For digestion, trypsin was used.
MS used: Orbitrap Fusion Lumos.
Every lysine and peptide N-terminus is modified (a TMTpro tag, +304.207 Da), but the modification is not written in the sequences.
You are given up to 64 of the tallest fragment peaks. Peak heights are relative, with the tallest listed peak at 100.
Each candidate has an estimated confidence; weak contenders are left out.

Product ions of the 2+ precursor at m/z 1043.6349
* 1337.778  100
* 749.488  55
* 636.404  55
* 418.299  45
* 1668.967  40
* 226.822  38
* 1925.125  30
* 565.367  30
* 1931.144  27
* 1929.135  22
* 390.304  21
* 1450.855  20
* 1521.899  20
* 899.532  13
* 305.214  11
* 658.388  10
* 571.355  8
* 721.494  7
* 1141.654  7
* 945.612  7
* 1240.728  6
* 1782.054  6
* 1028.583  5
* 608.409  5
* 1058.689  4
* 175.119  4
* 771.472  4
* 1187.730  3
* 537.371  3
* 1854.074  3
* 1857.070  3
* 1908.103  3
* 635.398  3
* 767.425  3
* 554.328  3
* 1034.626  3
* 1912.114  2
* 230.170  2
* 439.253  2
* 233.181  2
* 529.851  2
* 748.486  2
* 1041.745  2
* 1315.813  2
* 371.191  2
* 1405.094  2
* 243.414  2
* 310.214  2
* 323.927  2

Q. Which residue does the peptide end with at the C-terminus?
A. The residue is arginine (R).

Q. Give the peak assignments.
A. 175.12 [y1 +R], 571.36 [y5], 658.39 [y6 +S], 771.47 [y7 +I], 899.53 [y8 +Q], 1028.58 [y9 +E], 1141.65 [y10 +I], 1240.73 [y11 +V], 1337.78 [y12 +P], 1450.86 [y13 +L], 1521.90 [y14 +A], 1668.97 [y15 +F], 418.30 [b1 +I], 565.37 [b2 +F], 636.40 [b3 +A], 749.49 [b4 +L], 945.61 [b6 +PV], 1058.69 [b7 +I], 1187.73 [b8 +E], 554.33 [y5-NH3], 390.30 [a1], 537.37 [a2], 608.41 [a3], 721.49 [a4], 1034.63 [precursor-H2O++], 310.21 [internal-LPV], 371.19 [internal-IEQ], 439.25 [internal-PVIE], 305.21 [whole tag]

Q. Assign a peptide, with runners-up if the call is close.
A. IFALPVIEQISPVLSR (confident, 99%)

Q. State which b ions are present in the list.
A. b1, b2, b3, b4, b6, b7 and b8.

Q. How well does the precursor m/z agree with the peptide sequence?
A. The error is +1.4 ppm, given a calculated m/z of 1043.6334.